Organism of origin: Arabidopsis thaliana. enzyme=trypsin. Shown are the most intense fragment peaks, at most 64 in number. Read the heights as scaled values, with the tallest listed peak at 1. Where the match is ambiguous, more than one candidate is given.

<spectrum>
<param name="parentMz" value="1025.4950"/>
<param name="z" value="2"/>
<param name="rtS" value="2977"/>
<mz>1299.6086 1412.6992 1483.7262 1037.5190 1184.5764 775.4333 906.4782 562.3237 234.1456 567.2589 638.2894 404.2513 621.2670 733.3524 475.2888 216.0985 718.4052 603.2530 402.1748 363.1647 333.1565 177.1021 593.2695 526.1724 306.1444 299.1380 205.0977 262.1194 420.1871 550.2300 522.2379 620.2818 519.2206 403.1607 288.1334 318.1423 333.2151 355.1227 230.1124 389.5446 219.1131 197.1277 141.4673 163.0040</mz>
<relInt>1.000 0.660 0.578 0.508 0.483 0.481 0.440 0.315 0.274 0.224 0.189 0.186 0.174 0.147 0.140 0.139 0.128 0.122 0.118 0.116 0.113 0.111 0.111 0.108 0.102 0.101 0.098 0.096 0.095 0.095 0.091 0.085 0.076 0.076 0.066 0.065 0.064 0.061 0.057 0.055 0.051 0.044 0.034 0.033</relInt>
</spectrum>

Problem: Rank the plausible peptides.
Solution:
1. GFTNFAIDFMMGGVSAAVSK (99%)

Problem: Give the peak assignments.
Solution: 177.1021 a2, 205.0977 b2, 216.0985 internal TN, 219.1131 internal FA, 230.1124 internal SAA, 234.1456 y2, 262.1194 internal NF, 288.1334 b3-H2O, 306.1444 b3, 333.1565 internal NFA, 333.2151 y3, 363.1647 internal FTN, 402.1748 b4-H2O, 403.1607 b4-NH3, 404.2513 y4, 420.1871 b4, 475.2888 y5, 550.2300 b5-NH3, 562.3237 y6, 567.2589 b5, 620.2818 b6-H2O, 621.2670 b6-NH3, 638.2894 b6, 718.4052 y8, 733.3524 b7-H2O, 775.4333 y9, 906.4782 y10, 1037.5190 y11, 1184.5764 y12, 1299.6086 y13, 1412.6992 y14, 1483.7262 y15

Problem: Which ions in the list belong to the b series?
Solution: b2, b3, b4, b5 and b6.

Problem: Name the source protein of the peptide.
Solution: ADP,ATP carrier protein 2, mitochondrial (AAC2, P40941), residues 80 to 99 (other genes whose proteins hold it: 2).

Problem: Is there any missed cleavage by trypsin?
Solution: None were missed.

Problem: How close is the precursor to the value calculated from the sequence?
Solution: Theoretical m/z = 1025.4923, thus error = +2.7 ppm.